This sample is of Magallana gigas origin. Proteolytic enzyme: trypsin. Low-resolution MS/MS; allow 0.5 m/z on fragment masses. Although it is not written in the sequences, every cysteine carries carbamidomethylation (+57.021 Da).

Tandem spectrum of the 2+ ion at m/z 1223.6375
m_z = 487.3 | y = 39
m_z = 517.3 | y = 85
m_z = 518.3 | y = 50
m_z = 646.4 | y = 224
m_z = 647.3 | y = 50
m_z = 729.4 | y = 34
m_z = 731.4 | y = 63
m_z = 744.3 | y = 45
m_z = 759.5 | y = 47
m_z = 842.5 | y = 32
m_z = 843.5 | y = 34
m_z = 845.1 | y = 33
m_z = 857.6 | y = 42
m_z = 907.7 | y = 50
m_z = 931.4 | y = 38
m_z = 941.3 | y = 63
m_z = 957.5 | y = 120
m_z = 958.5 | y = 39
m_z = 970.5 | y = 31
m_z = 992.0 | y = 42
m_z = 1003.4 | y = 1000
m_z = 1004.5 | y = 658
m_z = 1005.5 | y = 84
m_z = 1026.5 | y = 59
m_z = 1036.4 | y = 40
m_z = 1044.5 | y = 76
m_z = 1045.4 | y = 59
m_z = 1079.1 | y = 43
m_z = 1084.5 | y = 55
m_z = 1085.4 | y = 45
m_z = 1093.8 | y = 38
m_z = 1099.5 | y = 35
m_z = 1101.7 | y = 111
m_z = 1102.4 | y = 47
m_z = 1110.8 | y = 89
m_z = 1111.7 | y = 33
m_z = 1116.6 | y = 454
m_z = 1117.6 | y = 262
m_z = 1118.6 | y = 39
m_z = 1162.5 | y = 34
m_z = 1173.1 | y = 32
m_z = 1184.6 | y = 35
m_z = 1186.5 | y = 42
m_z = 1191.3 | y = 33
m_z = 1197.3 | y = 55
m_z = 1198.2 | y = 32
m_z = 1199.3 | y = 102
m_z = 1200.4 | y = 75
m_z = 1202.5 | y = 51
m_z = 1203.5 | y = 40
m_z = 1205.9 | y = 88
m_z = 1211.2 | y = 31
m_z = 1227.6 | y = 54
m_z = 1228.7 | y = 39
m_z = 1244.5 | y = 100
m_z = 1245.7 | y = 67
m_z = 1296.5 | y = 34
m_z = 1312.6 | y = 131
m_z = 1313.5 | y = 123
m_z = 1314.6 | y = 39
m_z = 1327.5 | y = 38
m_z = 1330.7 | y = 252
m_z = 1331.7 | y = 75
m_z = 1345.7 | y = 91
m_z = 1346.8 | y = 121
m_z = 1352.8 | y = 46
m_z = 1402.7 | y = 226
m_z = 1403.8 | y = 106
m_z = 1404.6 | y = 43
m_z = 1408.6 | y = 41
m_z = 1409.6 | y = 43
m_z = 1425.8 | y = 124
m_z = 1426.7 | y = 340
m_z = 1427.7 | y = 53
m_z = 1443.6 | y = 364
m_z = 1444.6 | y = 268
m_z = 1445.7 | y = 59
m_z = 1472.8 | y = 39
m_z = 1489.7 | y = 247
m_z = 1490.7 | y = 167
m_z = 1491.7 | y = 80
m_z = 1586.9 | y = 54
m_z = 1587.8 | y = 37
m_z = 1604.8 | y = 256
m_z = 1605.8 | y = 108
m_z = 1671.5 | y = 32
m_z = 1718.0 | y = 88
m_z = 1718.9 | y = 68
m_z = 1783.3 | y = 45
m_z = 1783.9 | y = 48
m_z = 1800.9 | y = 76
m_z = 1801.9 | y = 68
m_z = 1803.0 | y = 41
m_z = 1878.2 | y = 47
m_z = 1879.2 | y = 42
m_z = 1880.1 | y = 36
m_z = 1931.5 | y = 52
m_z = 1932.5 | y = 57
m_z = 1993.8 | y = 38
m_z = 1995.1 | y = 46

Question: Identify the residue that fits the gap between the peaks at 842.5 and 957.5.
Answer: The interval measures 115.0 and matches aspartate (D), residue mass 115.0.

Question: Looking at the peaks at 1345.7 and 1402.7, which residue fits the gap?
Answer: With a residue mass of 57.0, glycine (G) matches the gap of 57.0.

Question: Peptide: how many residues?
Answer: Length: 21 residues.

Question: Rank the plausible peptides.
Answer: {"LIINDCLDSGTQLPFIEWAIK": "99%"}

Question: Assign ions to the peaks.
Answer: 517.3 is y4 | 646.4 is y5 +E | 759.5 is y6 +I | 1003.4 is y8 +PF | 1116.6 is y9 +L | 1244.5 is y10 +Q | 1345.7 is y11 +T | 1402.7 is y12 +G | 1489.7 is y13 +S | 1604.8 is y14 +D | 1718.0 is y15 +L | 1110.8 is y19++ | 729.4 is b6 | 842.5 is b7 +L | 957.5 is b8 +D | 1044.5 is b9 +S | 1202.5 is b11 +GT | 1330.7 is b12 +Q | 1443.6 is b13 +L | 1800.9 is b16 +PFI | 1099.5 is y9-NH3 | 1227.6 is y10-NH3 | 1586.9 is y14-H2O | 1026.5 is b9-H2O | 1084.5 is b10-NH3 | 1184.6 is b11-H2O | 1312.6 is b12-H2O | 1425.8 is b13-H2O | 1426.7 is b13-NH3 | 1783.9 is b16-NH3 | 1101.7 is y19-H2O++ or b10 | 647.3 is y5 M+1 | 958.5 is b8 M+1 | 1004.5 is y8 M+1 | 1045.4 is b9 M+1 | 1085.4 is b10-NH3 M+1 | 1117.6 is y9 M+1 | 1203.5 is b11 M+1 | 1228.7 is y10-NH3 M+1 | 1313.5 is b12-H2O M+1 | 1331.7 is b12 M+1 | 1403.8 is y12 M+1 | 1427.7 is b13-NH3 M+1 | 1444.6 is b13 M+1 | 1490.7 is y13 M+1 | 1605.8 is y14 M+1 | 1718.9 is y15 M+1 | 1801.9 is b16 M+1

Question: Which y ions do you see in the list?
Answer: y4, y5, y6, y8, y9, y10, y11, y12, y13, y14, y15 and y19.

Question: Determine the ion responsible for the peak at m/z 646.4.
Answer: Ion: y5. m/z: 646.4. Corresponds to the last 5 residues (EWAIK), charge 1+.

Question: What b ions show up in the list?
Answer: b6, b7, b8, b9, b11, b12, b13 and b16.